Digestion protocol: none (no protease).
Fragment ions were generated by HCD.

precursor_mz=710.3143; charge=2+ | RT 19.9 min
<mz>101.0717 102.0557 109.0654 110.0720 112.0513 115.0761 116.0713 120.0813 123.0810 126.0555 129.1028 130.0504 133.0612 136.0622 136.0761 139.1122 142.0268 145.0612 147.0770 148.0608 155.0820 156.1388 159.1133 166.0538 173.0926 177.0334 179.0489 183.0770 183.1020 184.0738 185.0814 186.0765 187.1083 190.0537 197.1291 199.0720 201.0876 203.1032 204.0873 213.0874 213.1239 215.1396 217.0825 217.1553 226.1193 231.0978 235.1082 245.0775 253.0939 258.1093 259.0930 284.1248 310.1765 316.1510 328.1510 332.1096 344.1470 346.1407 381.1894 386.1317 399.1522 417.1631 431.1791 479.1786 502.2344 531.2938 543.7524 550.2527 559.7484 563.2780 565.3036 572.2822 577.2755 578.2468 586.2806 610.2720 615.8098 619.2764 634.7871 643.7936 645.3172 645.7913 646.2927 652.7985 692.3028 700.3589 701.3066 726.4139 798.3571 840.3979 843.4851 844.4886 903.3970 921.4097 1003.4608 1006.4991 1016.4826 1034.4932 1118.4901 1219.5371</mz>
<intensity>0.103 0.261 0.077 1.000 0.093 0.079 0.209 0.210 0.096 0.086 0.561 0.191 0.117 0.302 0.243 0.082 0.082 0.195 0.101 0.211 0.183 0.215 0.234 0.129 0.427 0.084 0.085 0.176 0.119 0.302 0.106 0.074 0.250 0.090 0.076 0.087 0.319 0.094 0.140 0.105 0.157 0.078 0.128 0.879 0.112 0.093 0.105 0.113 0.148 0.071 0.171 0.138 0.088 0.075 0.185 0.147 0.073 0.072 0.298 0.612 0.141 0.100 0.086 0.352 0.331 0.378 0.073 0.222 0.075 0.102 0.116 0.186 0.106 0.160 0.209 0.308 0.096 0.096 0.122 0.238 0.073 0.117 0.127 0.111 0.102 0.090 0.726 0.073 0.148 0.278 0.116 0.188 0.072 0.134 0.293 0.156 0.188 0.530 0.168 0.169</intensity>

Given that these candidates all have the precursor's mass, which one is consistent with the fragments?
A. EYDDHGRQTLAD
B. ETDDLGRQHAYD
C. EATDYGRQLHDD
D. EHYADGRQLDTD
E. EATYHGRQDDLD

C, sequence EATDYGRQLHDD.

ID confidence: 99%
Peaks accounted for: {"imm Q": 101.0717, "a1": 102.0557, "imm H": 110.0720, "imm Y": 136.0761, "a2": 173.0926, "b2-H2O": 183.0770, "internal TD-H2O": 199.0720, "b2": 201.0876, "internal TD": 217.0825, "internal HD": 253.0939, "b3-H2O": 284.1248, "y3": 386.1317, "b4-H2O": 399.1522, "b4": 417.1631, "y8^2+": 502.2344, "y9^2+": 559.7484, "b10-H2O^2+": 577.2755, "b10^2+": 586.2806, "y10^2+": 610.2720, "b11-H2O^2+": 634.7871, "b11^2+": 643.7936, "y11^2+": 645.7913, "y11^2+ iso1": 646.2927, "parent-H2O^2+": 701.3066, "y7": 840.3979, "b8-H2O": 903.3970, "b8": 921.4097, "y8": 1003.4608, "a9": 1006.4991, "b9-H2O": 1016.4826, "b9": 1034.4932, "y9": 1118.4901, "y10": 1219.5371}